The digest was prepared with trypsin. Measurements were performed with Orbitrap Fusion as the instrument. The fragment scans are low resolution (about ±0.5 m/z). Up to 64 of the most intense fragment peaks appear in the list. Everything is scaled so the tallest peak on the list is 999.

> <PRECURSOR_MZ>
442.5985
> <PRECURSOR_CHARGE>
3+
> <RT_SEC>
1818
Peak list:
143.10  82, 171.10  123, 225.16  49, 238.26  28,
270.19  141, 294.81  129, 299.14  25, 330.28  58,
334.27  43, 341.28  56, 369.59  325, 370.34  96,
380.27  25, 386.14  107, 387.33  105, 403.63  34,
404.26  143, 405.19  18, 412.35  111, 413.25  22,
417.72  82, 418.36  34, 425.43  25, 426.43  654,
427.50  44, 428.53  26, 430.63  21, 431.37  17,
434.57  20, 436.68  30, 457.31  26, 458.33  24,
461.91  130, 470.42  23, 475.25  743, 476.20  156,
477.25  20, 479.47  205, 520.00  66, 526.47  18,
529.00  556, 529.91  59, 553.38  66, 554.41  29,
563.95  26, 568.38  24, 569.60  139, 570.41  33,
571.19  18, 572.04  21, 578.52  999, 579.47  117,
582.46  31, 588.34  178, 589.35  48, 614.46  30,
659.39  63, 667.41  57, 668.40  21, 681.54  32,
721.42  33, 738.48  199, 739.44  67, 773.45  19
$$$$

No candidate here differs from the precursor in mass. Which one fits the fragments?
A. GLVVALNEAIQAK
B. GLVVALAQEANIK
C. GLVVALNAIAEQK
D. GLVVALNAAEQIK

C fits best. Series b and y, matched ions: 13 for A, 9 for B, 18 for C and 15 for D.

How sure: 99%
Annotation: 578.52 (y11^2+), 475.25 (y4), 426.43 (b9^2+), 529.00 (y10^2+), 369.59 (b8^2+), 479.47 (y9^2+), 738.48 (b8), 588.34 (y5), 476.20 (y4 13C), 404.26 (y3), 270.19 (b3), 461.91 (b10^2+), 294.81 (y5^2+), 171.10 (b2), 412.35 (a5), 386.14 (y3-18), 143.10 (a2), 739.44 (b8 13C), 553.38 (b6), 659.39 (y6), 330.28 (y6^2+), 667.41 (b7), 589.35 (y5 13C), 334.27 (b7^2+), 554.41 (b6 13C), 457.31 (y4-18), 668.40 (b7 13C), 773.45 (y7), 405.19 (y3 13C)